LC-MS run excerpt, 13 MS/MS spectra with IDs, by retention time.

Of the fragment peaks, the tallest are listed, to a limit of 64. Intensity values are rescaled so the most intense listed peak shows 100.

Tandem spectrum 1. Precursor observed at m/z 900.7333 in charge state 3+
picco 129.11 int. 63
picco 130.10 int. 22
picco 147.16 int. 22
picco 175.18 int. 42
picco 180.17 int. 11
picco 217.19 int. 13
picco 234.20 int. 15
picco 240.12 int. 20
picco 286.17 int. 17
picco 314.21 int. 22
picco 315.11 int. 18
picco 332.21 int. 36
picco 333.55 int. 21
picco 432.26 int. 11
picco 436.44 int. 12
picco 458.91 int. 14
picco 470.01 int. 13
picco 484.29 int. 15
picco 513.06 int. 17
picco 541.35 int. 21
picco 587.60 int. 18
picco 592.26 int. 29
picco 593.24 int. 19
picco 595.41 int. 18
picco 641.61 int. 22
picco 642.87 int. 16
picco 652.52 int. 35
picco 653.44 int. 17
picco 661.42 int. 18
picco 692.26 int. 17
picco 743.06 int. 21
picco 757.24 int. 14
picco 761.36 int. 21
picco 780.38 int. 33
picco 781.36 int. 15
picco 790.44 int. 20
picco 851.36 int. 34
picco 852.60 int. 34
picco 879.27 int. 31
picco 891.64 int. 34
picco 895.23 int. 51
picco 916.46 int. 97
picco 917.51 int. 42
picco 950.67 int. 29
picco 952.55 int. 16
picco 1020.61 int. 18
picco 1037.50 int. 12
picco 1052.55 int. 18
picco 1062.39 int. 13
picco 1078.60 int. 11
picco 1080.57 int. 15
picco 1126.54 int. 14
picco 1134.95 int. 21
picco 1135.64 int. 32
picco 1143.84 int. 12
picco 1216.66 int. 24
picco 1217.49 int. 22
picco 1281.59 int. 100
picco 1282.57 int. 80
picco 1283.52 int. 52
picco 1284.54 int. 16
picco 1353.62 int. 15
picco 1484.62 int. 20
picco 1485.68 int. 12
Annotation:
y1-18: 129.11
y1: 147.16
b2: 175.18
b3-18: 286.17
b4: 432.26
y9^2: 458.91
y6: 661.42
y15^2: 743.06
y22^3: 757.24
b7: 790.44
parent-18^3: 895.23
y9: 916.46
y9 iso1: 917.51
b20^2: 1020.61
y22^2: 1134.95
b11: 1216.66
b11 iso1: 1217.49
y15: 1484.62
y15 iso1: 1485.68
Peptide call: SSEKNEDFAAHPGEDAVPTGPDCQAK
Confidence: 90%
Source protein: A-kinase anchor protein 12 (AKAP12, Q02952)

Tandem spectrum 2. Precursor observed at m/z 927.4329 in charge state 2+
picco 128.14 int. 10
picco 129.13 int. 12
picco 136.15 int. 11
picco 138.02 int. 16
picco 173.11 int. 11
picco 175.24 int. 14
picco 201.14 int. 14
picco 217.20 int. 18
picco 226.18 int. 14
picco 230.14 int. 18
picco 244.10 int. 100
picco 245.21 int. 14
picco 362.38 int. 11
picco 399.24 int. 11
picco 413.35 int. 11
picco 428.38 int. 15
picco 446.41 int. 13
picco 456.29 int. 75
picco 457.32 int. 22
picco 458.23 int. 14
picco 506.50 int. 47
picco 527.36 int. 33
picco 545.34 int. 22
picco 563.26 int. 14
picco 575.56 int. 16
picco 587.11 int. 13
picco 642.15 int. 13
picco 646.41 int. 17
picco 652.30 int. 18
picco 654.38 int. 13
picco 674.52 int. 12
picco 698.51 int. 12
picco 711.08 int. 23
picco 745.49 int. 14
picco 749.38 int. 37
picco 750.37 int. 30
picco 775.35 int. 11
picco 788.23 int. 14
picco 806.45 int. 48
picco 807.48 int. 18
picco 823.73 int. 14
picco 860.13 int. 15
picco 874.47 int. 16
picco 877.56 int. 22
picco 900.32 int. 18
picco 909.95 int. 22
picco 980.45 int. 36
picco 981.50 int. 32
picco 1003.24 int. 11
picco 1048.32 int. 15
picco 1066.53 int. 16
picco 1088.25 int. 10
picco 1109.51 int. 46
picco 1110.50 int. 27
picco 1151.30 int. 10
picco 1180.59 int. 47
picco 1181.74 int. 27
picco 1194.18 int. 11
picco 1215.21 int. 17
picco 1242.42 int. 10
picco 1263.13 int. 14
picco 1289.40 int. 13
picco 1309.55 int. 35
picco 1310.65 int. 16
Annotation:
y1-18: 129.13
a2: 173.11
b2: 201.14
y2-18: 226.18
y2: 244.10
b4-18: 399.24
y4: 456.29
y4 iso1: 457.32
b5-18: 527.36
b5: 545.34
y6: 652.30
y7: 749.38
y8: 806.45
y8 iso1: 807.48
b8: 874.47
y9: 877.56
y10: 980.45
b10: 1048.32
y11: 1109.51
y11 iso1: 1110.50
y12: 1180.59
y12 iso1: 1181.74
y13: 1309.55
y13 iso1: 1310.65
Peptide call: VTDTQEAECAGPPVPDPK
Confidence: 90%
Source protein: Tetratricopeptide repeat protein 1 (TTC1, Q99614)

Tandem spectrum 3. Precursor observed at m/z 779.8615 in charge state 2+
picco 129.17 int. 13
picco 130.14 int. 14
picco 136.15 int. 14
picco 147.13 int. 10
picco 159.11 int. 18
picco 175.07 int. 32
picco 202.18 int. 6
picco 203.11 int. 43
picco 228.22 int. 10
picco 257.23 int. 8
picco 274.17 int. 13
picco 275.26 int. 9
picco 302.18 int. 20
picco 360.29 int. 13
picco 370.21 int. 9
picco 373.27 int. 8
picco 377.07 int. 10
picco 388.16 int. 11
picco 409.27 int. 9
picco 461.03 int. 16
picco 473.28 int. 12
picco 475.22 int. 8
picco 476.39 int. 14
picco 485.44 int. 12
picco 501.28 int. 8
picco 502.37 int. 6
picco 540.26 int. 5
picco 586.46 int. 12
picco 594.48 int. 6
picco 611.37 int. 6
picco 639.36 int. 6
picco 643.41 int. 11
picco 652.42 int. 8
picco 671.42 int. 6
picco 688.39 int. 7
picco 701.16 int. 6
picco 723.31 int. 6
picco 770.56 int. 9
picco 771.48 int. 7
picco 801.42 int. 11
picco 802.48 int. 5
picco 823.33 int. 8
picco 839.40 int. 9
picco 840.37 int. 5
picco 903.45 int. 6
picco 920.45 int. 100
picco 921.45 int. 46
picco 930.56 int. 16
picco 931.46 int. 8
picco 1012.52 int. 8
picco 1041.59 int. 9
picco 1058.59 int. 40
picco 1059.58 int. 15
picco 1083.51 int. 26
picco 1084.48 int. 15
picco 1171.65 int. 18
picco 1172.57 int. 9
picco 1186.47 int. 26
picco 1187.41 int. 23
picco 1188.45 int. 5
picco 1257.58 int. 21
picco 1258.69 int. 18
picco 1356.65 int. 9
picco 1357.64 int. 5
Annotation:
imm. Y: 136.15
y1 or a2: 175.07
b2: 203.11
y2-17: 257.23
y2 or a3: 274.17
b3: 302.18
b4: 373.27
y9^2: 461.03
b5 or y4-18: 476.39
a6: 611.37
b6: 639.36
y6: 652.42
y8: 823.33
y9-17: 903.45
y9: 920.45
y9 iso1: 921.45
y10: 1083.51
y10 iso1: 1084.48
y11: 1186.47
y11 iso1: 1187.41
y12: 1257.58
y12 iso1: 1258.69
y13: 1356.65
y13 iso1: 1357.64
Peptide call: AMVACYPGNGTGYVR
Confidence: 90%

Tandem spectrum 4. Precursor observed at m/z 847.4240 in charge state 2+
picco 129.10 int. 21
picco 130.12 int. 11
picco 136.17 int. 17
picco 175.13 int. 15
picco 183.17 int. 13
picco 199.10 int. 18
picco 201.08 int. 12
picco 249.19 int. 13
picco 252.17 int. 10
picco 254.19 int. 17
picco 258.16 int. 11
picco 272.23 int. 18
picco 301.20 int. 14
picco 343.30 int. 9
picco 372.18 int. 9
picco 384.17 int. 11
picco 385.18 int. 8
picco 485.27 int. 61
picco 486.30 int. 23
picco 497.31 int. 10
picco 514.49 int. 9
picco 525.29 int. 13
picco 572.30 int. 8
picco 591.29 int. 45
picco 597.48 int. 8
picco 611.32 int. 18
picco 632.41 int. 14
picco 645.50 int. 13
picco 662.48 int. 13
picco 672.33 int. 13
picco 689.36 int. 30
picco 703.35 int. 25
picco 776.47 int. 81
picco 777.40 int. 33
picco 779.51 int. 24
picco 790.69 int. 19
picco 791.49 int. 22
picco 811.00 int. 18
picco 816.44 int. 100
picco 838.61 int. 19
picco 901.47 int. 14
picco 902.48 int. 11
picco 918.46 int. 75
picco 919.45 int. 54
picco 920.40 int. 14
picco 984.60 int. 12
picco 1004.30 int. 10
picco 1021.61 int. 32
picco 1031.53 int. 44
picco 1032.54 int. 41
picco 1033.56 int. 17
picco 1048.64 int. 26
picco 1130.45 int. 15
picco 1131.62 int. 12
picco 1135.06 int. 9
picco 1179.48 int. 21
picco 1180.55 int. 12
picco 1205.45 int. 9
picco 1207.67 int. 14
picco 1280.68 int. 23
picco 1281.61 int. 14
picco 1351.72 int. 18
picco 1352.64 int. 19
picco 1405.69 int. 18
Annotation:
b2-18: 183.17
b2: 201.08
b3-18: 254.19
y2-17: 258.16
b3: 272.23
b4: 343.30
b6-18: 497.31
y4: 525.29
b7: 662.48
y6: 791.49
parent-18^2: 838.61
y7-18: 901.47
y7: 919.45
y7 iso1: 920.40
y8: 1032.54
y8 iso1: 1033.56
y9: 1179.48
y9 iso1: 1180.55
y10: 1280.68
y10 iso1: 1281.61
y11: 1351.72
y12-17: 1405.69
Peptide call: ISAAATFIQHECFQK
Confidence: 90%
Source protein: Plakophilin-2 (PKP2, Q99959)

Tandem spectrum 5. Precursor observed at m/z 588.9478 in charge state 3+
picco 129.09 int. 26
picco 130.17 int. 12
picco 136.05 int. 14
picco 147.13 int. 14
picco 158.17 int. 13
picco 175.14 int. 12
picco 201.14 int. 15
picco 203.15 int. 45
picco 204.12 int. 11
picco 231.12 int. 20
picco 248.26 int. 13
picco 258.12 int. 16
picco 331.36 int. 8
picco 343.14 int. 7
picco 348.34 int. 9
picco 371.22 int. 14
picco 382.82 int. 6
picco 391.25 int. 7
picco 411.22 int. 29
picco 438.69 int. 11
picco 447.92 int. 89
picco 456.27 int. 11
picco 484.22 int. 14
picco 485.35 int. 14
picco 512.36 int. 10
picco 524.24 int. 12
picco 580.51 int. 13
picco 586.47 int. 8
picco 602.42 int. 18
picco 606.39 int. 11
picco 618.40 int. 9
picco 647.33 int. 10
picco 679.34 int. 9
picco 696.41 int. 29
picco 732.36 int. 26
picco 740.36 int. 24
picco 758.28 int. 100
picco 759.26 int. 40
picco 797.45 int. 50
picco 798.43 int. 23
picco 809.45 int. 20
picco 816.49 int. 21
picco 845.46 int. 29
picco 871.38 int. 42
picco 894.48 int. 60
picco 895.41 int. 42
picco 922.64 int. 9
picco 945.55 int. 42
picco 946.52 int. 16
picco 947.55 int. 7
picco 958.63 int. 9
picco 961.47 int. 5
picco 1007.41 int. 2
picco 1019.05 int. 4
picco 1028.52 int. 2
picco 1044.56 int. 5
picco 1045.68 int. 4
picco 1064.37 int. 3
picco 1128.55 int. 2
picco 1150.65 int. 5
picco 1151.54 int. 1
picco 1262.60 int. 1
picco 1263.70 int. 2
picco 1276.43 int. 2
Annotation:
y1-18: 129.09
imm. Y: 136.05
y1: 147.13
y2-17: 231.12
y2: 248.26
y3: 411.22
y8^2: 447.92
a5: 484.22
b5: 512.36
y4: 524.24
y11-18^2: 618.40
y6: 740.36
b7: 758.28
b7 iso1: 759.26
y7: 797.45
y7 iso1: 798.43
b8: 871.38
y8: 894.48
y8 iso1: 895.41
b10-18: 1007.41
b11: 1128.55
Peptide call: TGDHTMDIPGCLLYTK
Confidence: 90%
Source protein: Queuine tRNA-ribosyltransferase accessory subunit 2 (QTRT2, Q9H974)

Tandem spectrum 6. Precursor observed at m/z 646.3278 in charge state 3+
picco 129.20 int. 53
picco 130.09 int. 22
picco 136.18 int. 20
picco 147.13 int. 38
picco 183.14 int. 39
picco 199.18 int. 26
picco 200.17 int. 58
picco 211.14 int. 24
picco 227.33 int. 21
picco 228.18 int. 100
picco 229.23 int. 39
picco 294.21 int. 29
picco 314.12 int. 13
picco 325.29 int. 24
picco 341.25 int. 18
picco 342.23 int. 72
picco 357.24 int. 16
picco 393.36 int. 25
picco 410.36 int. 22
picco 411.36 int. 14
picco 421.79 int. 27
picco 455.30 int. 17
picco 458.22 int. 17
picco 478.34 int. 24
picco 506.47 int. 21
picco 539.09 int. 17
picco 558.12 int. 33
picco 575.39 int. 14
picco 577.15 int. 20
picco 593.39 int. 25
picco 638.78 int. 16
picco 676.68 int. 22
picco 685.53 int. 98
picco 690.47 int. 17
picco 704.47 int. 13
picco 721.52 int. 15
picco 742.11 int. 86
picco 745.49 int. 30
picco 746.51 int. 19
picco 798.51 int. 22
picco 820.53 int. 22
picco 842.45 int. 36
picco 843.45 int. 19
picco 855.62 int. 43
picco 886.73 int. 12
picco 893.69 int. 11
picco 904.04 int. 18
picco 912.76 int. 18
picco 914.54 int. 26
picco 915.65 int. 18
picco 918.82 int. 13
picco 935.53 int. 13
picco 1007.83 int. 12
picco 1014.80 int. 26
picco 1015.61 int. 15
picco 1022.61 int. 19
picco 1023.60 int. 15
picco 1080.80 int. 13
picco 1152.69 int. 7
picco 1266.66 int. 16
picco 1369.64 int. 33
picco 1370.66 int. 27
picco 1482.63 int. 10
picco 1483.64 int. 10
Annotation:
y1-18: 129.20
y1: 147.13
y3^2: 183.14
a2: 200.17
b2-17: 211.14
b2: 228.18
y2: 294.21
a3: 314.12
b3-17: 325.29
b3: 342.23
b4: 455.30
b8^2: 458.22
y4: 478.34
y5-18: 575.39
y5: 593.39
y12^2: 685.53
y6-17: 704.47
y6 or b13-18^2: 721.52
y13^2: 742.11
y14^2: 798.51
y7: 820.53
y15^2: 855.62
y16^2: 912.76
y8: 935.53
y9: 1022.61
y9 iso1: 1023.60
y11: 1266.66
y12: 1369.64
y12 iso1: 1370.66
y13: 1482.63
y13 iso1: 1483.64
Peptide call: LNNLICDESDVKDLAFK
Confidence: 90%
Source protein: Elongator complex protein 4 (ELP4, Q96EB1)

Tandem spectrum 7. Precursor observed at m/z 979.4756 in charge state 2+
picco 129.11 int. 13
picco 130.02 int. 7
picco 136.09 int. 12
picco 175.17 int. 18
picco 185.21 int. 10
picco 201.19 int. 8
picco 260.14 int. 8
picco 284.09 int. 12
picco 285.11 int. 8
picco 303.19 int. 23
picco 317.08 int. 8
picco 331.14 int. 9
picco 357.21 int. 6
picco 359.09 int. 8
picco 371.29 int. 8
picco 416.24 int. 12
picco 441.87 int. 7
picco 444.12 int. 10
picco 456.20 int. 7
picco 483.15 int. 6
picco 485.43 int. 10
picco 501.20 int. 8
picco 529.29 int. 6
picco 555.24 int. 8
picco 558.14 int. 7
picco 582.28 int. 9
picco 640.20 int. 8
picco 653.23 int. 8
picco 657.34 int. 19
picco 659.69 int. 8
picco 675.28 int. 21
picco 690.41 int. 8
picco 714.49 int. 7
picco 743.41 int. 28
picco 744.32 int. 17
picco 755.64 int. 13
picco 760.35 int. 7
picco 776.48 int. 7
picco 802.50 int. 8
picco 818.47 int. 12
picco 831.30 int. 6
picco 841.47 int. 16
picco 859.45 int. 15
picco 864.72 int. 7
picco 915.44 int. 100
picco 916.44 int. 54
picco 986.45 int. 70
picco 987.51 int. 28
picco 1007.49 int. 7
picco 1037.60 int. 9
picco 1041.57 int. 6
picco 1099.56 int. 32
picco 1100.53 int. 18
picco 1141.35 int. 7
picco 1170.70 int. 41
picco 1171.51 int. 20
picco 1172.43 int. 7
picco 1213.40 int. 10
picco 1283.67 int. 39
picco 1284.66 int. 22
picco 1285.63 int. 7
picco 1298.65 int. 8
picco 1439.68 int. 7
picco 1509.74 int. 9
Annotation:
y1: 175.17
y3: 303.19
b4: 317.08
b5: 416.24
b6-18: 501.20
y6-17: 529.29
b7-18: 558.14
b8-18: 657.34
b8: 675.28
y8-18: 743.41
a9: 760.35
y9: 818.47
a10: 831.30
b10-18: 841.47
b10: 859.45
y10: 915.44
y10 iso1: 916.44
y11: 986.45
y11 iso1: 987.51
y12: 1099.56
y12 iso1: 1100.53
y13: 1170.70
y13 iso1: 1171.51
y14: 1283.67
y14 iso1: 1284.66
b15: 1298.65
y16: 1439.68
Peptide call: GSGDVCGVLALAPGTNAGDGAR
Confidence: 90%
Source protein: Probable N-acetyltransferase 14 (NAT14, Q8WUY8)

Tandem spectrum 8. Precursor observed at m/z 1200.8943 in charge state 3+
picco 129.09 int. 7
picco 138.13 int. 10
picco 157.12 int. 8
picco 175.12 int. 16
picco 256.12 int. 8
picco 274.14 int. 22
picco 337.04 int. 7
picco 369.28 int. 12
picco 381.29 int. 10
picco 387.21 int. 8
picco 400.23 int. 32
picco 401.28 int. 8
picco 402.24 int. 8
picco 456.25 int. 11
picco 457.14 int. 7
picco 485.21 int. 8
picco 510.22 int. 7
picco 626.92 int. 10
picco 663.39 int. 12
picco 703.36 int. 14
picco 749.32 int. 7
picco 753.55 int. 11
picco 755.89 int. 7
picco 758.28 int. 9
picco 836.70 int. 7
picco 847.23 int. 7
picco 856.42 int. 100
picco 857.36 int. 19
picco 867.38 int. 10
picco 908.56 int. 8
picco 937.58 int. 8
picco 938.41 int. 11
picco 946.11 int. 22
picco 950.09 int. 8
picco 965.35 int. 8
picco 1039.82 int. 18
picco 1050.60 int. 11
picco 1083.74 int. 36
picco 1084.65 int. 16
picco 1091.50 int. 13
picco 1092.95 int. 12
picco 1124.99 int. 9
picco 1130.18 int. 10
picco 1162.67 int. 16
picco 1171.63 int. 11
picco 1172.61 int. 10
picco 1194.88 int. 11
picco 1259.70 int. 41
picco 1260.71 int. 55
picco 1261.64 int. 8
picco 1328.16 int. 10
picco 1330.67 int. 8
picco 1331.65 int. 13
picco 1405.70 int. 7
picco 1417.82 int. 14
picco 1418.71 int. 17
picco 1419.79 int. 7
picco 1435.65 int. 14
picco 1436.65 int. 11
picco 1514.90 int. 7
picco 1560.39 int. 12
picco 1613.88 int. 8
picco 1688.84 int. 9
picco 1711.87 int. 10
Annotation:
y1-18: 157.12
y1: 175.12
b3-18: 256.12
b3: 274.14
b4-18: 369.28
b4: 387.21
y3: 400.23
y3 iso1: 401.28
a5: 456.25
y6: 703.36
y16^2: 856.42
b18^2: 867.38
b20^2: 946.11
b9: 965.35
y31^3: 1039.82
y21^2: 1083.74
y9: 1091.50
b23^2: 1092.95
b25^2: 1171.63
parent-18^3: 1194.88
y11: 1259.70
y12: 1330.67
b14-17: 1331.65
y13: 1417.82
b15-17: 1418.71
b15-17 iso1: 1419.79
b15: 1435.65
b15 iso1: 1436.65
y15: 1613.88
Peptide call: SGEIPSEQHPGASASPPCASPPVSAPASWDFGVPQR
Confidence: 90%
Source protein: Homeobox protein DLX-2 (DLX2, Q07687)

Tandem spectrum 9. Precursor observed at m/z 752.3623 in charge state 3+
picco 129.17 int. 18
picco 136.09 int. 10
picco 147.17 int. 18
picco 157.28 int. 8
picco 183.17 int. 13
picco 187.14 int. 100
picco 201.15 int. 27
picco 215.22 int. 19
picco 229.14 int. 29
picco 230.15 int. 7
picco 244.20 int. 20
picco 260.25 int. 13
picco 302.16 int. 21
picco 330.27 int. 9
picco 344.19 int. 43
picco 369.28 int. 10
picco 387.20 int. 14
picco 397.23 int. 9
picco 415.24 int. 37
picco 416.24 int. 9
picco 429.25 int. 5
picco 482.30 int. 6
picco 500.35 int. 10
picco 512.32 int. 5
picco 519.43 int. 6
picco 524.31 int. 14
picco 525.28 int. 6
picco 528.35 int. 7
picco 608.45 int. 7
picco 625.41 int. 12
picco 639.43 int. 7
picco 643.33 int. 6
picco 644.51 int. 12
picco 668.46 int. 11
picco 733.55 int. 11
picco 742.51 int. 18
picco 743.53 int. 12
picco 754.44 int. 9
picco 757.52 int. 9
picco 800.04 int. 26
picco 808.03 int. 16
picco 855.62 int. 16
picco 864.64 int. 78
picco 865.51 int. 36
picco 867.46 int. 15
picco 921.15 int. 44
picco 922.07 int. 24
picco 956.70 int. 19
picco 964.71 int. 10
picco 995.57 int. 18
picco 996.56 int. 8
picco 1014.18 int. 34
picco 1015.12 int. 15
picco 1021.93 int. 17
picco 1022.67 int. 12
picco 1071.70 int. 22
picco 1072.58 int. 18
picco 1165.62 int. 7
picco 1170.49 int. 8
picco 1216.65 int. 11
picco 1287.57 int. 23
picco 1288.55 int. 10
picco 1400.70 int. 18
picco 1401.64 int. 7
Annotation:
y1-18: 129.17
imm. Y: 136.09
y1: 147.17
a2: 201.15
b2: 229.14
y2: 260.25
b3: 344.19
b4-18: 397.23
b4: 415.24
b4 iso1: 416.24
a5: 500.35
y4: 524.31
y4 iso1: 525.28
b5: 528.35
y13-18^2: 733.55
y13^2 or b14-18^2: 742.51
y6: 754.44
y14^2 or b15-18^2: 800.04
y15-18^2: 855.62
y15^2: 864.64
y7: 867.46
y16^2: 921.15
y17^2: 956.70
y8: 995.57
y8 iso1: 996.56
y18^2: 1014.18
y19^2: 1071.70
y10: 1165.62
Peptide call: LDDAIEDCTNAVKLDDTYIK
Confidence: 90%
Source protein: DnaJ homolog subfamily C member 7 (DNAJC7, Q99615)

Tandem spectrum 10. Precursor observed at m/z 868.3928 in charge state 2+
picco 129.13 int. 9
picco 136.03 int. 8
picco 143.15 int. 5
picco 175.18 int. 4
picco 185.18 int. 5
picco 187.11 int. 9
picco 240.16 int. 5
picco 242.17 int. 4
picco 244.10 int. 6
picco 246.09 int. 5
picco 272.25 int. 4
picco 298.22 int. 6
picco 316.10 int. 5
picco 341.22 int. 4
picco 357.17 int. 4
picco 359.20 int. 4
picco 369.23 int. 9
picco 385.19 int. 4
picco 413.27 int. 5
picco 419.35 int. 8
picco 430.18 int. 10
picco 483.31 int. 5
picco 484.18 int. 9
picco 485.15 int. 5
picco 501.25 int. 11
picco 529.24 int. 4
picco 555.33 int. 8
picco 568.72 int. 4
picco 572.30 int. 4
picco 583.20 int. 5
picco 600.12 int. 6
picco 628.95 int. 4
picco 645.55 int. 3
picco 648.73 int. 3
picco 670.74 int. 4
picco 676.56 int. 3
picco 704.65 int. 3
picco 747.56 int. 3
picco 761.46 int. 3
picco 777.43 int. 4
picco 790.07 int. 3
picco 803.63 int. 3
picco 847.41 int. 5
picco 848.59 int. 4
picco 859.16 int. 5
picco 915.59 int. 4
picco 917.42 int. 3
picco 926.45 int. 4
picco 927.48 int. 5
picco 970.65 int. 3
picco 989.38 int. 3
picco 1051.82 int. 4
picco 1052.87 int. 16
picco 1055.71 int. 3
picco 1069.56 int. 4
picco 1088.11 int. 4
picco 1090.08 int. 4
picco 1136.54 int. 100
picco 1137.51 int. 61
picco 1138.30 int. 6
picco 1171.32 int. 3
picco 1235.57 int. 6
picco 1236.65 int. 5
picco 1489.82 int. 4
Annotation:
y1: 175.18
y2: 272.25
b3-17: 298.22
b4-17: 413.27
y3: 419.35
b4: 430.18
b5-18: 483.31
b5-17: 484.18
b5: 501.25
a6: 572.30
b6-17: 583.20
y8: 926.45
y10: 1136.54
y10 iso1: 1137.51
y11: 1235.57
y11 iso1: 1236.65
Peptide call: ANEDAVPLCMSADFPR
Confidence: 90%
Source protein: Alpha-ketoglutarate-dependent dioxygenase FTO (FTO, Q9C0B1)

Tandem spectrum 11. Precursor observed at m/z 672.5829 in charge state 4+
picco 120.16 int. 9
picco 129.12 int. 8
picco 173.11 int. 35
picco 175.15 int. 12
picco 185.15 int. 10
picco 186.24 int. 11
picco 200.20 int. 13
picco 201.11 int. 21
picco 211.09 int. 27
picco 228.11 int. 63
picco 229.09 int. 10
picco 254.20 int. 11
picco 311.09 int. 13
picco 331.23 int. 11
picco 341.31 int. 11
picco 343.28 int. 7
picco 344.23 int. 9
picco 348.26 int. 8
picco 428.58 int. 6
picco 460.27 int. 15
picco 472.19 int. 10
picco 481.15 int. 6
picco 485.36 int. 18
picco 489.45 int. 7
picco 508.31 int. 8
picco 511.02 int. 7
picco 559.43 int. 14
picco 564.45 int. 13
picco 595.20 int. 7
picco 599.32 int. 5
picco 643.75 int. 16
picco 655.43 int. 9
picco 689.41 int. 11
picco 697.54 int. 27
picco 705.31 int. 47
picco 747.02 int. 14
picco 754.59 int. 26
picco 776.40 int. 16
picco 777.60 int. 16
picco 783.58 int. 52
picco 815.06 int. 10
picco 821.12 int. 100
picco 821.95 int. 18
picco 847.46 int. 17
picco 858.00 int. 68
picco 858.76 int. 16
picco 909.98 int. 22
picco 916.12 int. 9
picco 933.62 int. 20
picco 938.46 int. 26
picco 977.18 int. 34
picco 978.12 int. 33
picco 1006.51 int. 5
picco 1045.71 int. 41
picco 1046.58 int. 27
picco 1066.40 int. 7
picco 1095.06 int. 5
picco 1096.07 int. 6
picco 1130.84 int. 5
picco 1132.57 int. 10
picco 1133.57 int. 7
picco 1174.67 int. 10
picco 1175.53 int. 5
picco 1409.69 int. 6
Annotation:
imm. F: 120.16
y1: 175.15
a2: 200.20
b2-17: 211.09
b2: 228.11
y3: 331.23
b3: 341.31
y4: 460.27
b5-18: 481.15
y5: 559.43
y6-17: 689.41
y18^3: 697.54
y13^2: 747.02
y22^3: 821.12
y16^2: 933.62
y17^2: 977.18
y18^2: 1045.71
y19^2: 1095.06
y20^2: 1130.84
Peptide call: VQISAVHSEEDIDRCVEAFVEVGR
Confidence: 90%
Source protein: 2-amino-3-ketobutyrate coenzyme A ligase, mitochondrial (GCAT, O75600)

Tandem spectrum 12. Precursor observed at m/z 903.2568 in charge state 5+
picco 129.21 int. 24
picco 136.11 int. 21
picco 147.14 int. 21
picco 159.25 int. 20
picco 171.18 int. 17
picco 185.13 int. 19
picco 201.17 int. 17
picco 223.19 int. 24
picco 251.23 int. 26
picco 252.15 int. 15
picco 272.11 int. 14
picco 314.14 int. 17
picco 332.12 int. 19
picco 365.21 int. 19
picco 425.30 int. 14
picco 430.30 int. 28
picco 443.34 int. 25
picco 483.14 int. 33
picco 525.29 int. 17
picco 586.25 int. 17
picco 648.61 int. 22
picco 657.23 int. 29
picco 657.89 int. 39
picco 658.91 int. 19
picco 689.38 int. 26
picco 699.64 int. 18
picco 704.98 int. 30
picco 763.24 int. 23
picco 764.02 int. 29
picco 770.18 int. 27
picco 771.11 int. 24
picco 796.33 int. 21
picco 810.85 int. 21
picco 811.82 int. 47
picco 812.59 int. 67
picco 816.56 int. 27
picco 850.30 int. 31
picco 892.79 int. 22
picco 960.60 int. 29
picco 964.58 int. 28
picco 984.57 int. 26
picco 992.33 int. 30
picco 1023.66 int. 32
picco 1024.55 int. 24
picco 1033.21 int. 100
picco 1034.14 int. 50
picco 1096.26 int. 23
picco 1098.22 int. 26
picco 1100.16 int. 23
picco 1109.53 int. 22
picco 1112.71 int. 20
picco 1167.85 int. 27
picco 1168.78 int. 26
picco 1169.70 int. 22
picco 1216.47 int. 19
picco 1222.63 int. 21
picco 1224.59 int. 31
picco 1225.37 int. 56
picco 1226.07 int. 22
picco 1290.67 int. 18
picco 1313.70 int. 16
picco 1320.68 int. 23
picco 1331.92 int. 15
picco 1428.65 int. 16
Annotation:
imm. Y: 136.11
a2: 223.19
b2: 251.23
y2: 272.11
y7^2: 425.30
b8^2 or y8^2: 483.14
y14^2: 811.82
y8 or b8: 964.58
y17^2: 984.57
y18^2: 1033.21
b21^2: 1224.59
b11 or y11-18: 1313.70
y35^3 or y11: 1331.92
y12: 1428.65
Peptide call: HILRPYLAFDSILCEALQHNLPPFTPPPHTEDSVYPMPR
Confidence: 90%
Source protein: Nuclear cap-binding protein subunit 1 (NCBP1, Q09161)

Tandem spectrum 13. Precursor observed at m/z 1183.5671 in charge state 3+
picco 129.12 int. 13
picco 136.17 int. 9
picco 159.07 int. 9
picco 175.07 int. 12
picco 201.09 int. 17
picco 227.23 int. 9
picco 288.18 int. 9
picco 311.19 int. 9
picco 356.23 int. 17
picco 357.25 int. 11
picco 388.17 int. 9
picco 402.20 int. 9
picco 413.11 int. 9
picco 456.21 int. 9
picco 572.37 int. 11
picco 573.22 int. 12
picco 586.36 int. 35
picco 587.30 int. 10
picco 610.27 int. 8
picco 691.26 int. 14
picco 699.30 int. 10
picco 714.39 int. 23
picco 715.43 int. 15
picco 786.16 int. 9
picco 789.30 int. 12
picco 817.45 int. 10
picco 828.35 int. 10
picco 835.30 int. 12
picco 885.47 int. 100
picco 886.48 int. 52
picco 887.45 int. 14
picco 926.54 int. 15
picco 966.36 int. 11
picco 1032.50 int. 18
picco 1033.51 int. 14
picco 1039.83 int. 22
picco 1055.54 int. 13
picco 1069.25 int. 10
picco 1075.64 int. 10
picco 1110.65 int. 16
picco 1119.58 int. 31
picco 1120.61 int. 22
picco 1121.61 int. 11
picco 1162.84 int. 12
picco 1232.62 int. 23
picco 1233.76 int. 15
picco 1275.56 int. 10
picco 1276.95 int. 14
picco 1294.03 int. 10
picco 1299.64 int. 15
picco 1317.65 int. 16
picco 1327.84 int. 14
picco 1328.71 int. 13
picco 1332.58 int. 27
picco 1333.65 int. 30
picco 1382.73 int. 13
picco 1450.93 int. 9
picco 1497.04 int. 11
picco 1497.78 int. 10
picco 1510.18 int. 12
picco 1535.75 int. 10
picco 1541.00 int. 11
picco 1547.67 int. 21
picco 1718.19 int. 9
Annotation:
y1-18: 129.12
y6: 691.26
y8: 885.47
y8 iso1: 886.48
b8: 926.54
b17^2: 966.36
y9: 1032.50
y9 iso1: 1033.51
b9: 1055.54
y10: 1119.58
y10 iso1: 1120.61
y11: 1232.62
y11 iso1: 1233.76
b11 or b24^2: 1332.58
Peptide call: YLHLLDGNENYPCLVDADGDVISFPPITNSEK
Confidence: 90%
Source protein: Leucine-rich repeat-containing protein 47 (LRRC47, Q8N1G4)

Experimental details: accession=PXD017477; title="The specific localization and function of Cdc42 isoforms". organism=Homo sapiens. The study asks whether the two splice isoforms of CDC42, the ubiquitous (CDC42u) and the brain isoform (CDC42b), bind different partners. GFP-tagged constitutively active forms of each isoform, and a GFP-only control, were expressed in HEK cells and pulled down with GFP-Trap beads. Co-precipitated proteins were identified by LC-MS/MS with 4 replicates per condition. Proteolysis was carried out with trypsin. MS/MS on Orbitrap Fusion, fragmentation by HCD. Fragment tolerance: 0.5 m/z.